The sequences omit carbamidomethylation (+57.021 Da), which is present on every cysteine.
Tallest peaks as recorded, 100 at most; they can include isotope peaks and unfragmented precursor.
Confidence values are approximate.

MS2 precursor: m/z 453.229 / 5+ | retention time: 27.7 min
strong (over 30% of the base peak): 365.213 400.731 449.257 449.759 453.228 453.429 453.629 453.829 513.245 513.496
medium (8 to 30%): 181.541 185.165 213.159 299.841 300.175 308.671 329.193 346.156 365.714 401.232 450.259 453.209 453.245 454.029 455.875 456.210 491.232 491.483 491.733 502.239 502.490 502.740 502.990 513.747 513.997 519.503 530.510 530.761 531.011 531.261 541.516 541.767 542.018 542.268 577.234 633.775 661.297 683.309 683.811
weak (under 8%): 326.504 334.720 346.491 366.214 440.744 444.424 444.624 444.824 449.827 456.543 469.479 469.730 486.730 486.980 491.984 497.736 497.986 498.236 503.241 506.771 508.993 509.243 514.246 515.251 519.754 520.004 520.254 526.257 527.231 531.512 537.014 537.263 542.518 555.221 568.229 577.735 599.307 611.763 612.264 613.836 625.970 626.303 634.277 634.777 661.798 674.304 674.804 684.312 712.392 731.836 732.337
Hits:
* VLMATNRPDTLDPALMRPGR with a calcium ion in place of two protons (+37.947 Da); the site is not settled [possible]
Neutral mass: 2261.109 Da
Ion assignments:
329.193  y3+ +PGR
308.671  y5++ +MR
365.213  y6++ +L
400.731  y7++ +A
449.257  y8++ +P
299.841  y8+++
506.771  y9++ +D
613.836  y11++ +TL
213.159  b2+ +VL
683.309  b12++
731.836  b13++ +P
599.307  y5-NH3+
712.392  y6-NH3+
440.744  y8-NH3++
674.304  b12-H2O++
185.165  a2+
449.827  precursor-NH3^5
453.228  precursor^5
401.232  internal LMR
300.175  y8+++ 13C
365.714  y6++ 13C
366.214  y6++ 13C2
449.759  y8++ 13C
450.259  y8++ 13C2
453.429  precursor^5 13C
453.629  precursor^5 13C2
453.829  precursor^5 13C3
674.804  b12-H2O++ 13C
683.811  b12++ 13C
684.312  b12++ 13C2
732.337  b13++ 13C

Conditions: Source species: Homo sapiens. Cells crosslinked with SDA and UV, streptavidin pull-down, TEV elution, digestion; peptides fractionated by size exclusion (Superdex 30) then SCX; Orbitrap Eclipse, BoxCar acquisition, optional FAIMS. Sample details: treatment: in situ SDA crosslinking with UV; fraction: SEC fraction 7. Cleavage enzyme: trypsin. Spectrometer: Orbitrap Eclipse.